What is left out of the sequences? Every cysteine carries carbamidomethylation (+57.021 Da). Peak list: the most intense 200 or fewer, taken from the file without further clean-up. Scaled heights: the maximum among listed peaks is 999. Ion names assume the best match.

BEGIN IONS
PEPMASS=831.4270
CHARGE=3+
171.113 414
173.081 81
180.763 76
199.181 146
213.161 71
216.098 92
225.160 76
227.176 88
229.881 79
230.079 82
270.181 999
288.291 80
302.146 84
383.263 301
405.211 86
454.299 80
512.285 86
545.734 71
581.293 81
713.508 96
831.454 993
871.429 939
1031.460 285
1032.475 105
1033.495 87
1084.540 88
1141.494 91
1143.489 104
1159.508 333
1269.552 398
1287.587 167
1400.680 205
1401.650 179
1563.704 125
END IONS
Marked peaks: 512.285 y4, 871.429 y7 +PFD, 1031.460 y8 +C, 1159.508 y9 +Q, 1287.587 y10 +Q, 1400.680 y11 +L, 1563.704 y12 +Y, 171.113 b2 +GL, 270.181 b3 +V, 383.263 b4 +L, 1141.494 y9-H2O, 1269.552 y10-H2O, 199.181 internal LI-CO, 213.161 internal LV, 216.098 internal SQ, 227.176 internal LI, 405.211 internal QYL
Sequence: GLVLIAFSQYLQQCPFDEHVK (99%)
Chemical formula: C115H174N28O32S
Monoisotopic mass: 2491.2570 Da
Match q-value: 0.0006
Protein match: Albumin (ALB, P02769)
Protein positions: 45-65
Species: Bos taurus
Precursor neutral mass: 2491.259 Da
Residues the ladder does not order: G1-L2, I5-Q9, P15-D17, E18-K21

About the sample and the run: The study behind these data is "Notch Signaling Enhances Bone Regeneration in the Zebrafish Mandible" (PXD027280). The specimen is from Danio rerio. Recorded for this sample: material: regenerating mandible tissue. Digestion protease: trypsin. Instrument: Q Exactive HF. The software merged each recognised isotope cluster into one peak at charge 1.